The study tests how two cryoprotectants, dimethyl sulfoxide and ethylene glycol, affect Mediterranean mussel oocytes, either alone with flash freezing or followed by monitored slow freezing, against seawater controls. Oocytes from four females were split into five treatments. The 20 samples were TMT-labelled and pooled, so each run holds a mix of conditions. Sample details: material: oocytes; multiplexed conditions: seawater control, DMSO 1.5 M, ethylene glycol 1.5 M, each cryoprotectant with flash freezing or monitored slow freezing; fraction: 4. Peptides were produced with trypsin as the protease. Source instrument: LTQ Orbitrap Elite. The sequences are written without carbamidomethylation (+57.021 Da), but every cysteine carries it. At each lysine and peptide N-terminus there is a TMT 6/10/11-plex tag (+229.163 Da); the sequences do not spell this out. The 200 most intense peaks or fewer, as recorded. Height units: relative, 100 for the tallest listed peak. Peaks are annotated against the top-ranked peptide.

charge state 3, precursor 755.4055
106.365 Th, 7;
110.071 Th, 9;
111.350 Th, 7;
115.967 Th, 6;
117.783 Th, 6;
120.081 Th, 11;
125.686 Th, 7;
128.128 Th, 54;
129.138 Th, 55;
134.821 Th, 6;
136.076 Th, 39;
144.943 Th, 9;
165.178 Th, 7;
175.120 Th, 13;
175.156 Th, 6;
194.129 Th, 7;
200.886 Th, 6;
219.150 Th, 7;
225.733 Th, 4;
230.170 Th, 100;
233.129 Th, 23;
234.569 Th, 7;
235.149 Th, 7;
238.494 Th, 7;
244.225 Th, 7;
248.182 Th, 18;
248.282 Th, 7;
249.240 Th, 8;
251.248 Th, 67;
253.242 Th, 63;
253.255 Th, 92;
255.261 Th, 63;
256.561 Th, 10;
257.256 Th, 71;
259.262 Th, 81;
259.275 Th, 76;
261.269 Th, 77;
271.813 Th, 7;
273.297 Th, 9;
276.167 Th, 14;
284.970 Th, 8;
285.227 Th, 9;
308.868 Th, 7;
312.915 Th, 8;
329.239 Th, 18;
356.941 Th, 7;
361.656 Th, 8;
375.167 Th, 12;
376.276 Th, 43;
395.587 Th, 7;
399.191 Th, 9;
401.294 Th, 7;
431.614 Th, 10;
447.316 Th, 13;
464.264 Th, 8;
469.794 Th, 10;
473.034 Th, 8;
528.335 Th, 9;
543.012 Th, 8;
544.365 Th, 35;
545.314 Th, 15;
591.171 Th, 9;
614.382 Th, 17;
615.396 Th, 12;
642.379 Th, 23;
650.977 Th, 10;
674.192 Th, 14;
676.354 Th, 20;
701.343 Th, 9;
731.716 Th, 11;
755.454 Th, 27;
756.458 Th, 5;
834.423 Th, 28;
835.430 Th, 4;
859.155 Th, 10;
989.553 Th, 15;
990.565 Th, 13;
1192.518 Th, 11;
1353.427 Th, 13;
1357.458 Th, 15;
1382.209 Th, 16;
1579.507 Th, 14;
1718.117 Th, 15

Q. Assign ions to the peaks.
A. 376.276 y1 +K | 447.316 y2 +A | 544.365 y3 +P | 329.239 b1 +V | 545.314 b3 +ES | 676.354 b4 +M | 834.423 b6 +AS | 136.076 imm. Y | 230.170 whole tag | 128.128 reporter | 129.138 reporter | 835.430 b6 iso1

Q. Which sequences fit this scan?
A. VESMASAQLEPYNAPAK
Confidence: 99%
Alternative assignments: none

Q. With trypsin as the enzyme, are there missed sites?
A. It has none.